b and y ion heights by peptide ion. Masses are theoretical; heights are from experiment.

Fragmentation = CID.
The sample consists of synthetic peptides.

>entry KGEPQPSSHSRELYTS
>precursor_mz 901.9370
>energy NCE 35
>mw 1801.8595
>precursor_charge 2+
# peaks
315.166/9 b3
370.161/1 y3
406.201/1 b8^2+
412.219/2 b4
474.730/1 b9^2+
483.245/1 y4
518.246/1 b10^2+
540.259/13 y9^2+
540.278/13 b5
596.297/4 b11^2+
612.288/1 y5
632.302/14 y11^2+
637.330/2 b6
660.818/11 b12^2+
696.331/1 y12^2+
717.360/38 b13^2+
724.362/4 b7
744.857/50 y13^2+
768.389/10 y6
798.892/83 b14^2+
809.379/5 y14^2+
811.394/5 b8
837.890/38 y15^2+
849.416/81 b15^2+
855.421/17 y7
948.453/10 b9
992.480/12 y8
1035.485/4 b10
1079.512/12 y9
1166.544/6 y10
1191.587/6 b11
1263.596/100 y11
1320.629/2 b12
1391.655/2 y12
1433.713/2 b13
1488.708/47 y13
1596.776/1 b14
1617.750/1 y14
1674.772/4 y15

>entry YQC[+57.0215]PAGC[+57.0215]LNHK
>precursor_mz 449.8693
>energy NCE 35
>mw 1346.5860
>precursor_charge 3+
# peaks
147.113/1 y1
256.153/1 y4^2+
284.172/1 y2
292.129/16 b2
336.168/1 y5^2+
364.679/2 y6^2+
398.215/1 y3
400.198/2 y7^2+
452.160/1 b3
511.299/3 y4
528.739/100 y9^2+
549.213/1 b4
592.769/6 y10^2+
601.247/1 b10^2+
620.250/1 b5
671.329/1 y5
677.271/1 b6
728.351/4 y6
799.388/1 y7
837.302/1 b7
896.441/1 y8
950.386/1 b8
1056.471/1 y9
1064.429/1 b9

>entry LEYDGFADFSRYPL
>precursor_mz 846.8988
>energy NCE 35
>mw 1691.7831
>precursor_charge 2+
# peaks
243.134/1 b2
392.218/16 y3
406.197/2 b3
449.227/1 y7^2+
521.224/6 b4
548.319/15 y4
578.246/2 b5
586.790/1 y10^2+
635.351/28 y5
644.304/1 y11^2+
651.293/12 b11^2+
725.836/35 y12^2+
732.825/19 b12^2+
781.352/25 b13^2+
782.420/23 y6
790.357/3 y13^2+
796.351/9 b7
897.446/32 y7
911.378/11 b8
968.484/41 y8
1058.447/11 b9
1115.552/8 y9
1145.479/6 b10
1172.573/22 y10
1287.600/11 y11
1301.580/37 b11
1450.664/7 y12
1464.643/100 b12
1579.706/1 y13

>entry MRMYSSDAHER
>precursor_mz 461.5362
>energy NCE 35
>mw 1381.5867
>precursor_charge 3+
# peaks
175.119/17 y1
210.098/1 b3^2+
221.114/52 y3^2+
256.632/100 y4^2+
288.149/7 b2
304.162/40 y2
314.146/15 y5^2+
335.146/4 b5^2+
357.662/13 y6^2+
378.662/2 b6^2+
401.178/12 y7^2+
419.189/11 b3
436.175/30 b7^2+
441.220/76 y3
471.694/4 b8^2+
482.710/3 y8^2+
512.258/33 y4
540.224/17 b9^2+
548.230/17 y9^2+
582.253/24 b4
604.745/30 b10^2+
626.280/7 y10^2+
627.284/29 y5
669.285/17 b5
714.317/12 y6
756.317/7 b6
801.349/3 y7
871.344/53 b7
942.381/13 b8
964.412/1 y8
1095.452/1 y9

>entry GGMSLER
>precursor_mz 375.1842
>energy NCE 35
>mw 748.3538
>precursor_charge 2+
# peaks
115.050/2 b2
175.119/7 y1
246.091/17 b3
252.642/1 y4^2+
304.162/28 y2
318.163/77 y5^2+
333.123/21 b4
346.673/3 y6^2+
417.246/38 y3
446.207/15 b5
504.278/100 y4
575.249/6 b6
635.318/8 y5
692.340/1 y6

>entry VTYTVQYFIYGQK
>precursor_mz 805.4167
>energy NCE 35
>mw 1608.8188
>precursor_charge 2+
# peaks
275.171/2 y2
332.193/16 y3
364.187/3 b3
459.740/1 y7^2+
465.234/8 b4
495.256/40 y4
523.769/1 y8^2+
564.303/15 b5
573.303/4 y9^2+
608.340/28 y5
623.827/3 y10^2+
692.361/14 b6
705.359/49 y11^2+
755.409/44 y6
855.425/12 b7
918.472/53 y7
1002.493/6 b8
1046.531/100 y8
1115.577/12 b9
1145.599/26 y9
1246.647/20 y10
1278.641/12 b10
1335.662/3 b11
1409.710/11 y11
1463.721/9 b12
1510.758/1 y12